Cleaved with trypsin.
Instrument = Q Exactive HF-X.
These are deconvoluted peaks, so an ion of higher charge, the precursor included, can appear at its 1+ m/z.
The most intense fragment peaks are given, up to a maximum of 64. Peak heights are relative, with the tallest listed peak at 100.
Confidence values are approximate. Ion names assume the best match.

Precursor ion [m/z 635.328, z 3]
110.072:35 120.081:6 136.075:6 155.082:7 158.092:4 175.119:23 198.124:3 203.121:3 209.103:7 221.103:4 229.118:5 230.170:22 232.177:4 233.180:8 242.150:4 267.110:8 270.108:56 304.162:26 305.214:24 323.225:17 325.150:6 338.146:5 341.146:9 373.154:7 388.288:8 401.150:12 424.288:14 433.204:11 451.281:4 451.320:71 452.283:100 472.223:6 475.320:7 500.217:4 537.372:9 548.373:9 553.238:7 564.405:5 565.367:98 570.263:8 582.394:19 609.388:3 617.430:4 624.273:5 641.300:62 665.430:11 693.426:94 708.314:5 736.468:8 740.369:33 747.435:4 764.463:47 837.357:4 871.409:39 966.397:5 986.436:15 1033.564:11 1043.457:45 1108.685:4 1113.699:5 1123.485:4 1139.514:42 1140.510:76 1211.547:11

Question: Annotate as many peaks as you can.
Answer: y1 (175.119); y2 (304.162); y3 (433.204); y4 (570.263); y5 (641.300); y6 (740.369); y7 (871.409); y8 (986.436); y9 (1043.457); y10 (1140.510); y11 (1211.547); b1 (452.283); b2 (565.367); b3 (693.426); b4 (764.463); b7 (1033.564); y1-NH3 (158.092); y4-NH3 (553.238); y5-NH3 (624.273); y10-NH3 (1123.485); b4-NH3 (747.435); a1 (424.288); a2 (537.372); a3 (665.430); a4 (736.468); internal PG (155.082); internal AH (209.103); internal LQ (242.150); internal HE (267.110); internal PGD (270.108); internal AHE (338.146); internal APGD (341.146); internal PGDM (401.150); internal PGDMV (500.217); immonium H (110.072); immonium F (120.081); whole tag (305.214)

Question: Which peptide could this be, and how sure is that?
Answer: [TMTpro]-FLQAPGDMVAHEER
Est. probability: 99%

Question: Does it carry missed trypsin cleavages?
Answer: Count: 0.

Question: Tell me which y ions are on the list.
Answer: y1, y2, y3, y4, y5, y6, y7, y8, y9, y10 and y11.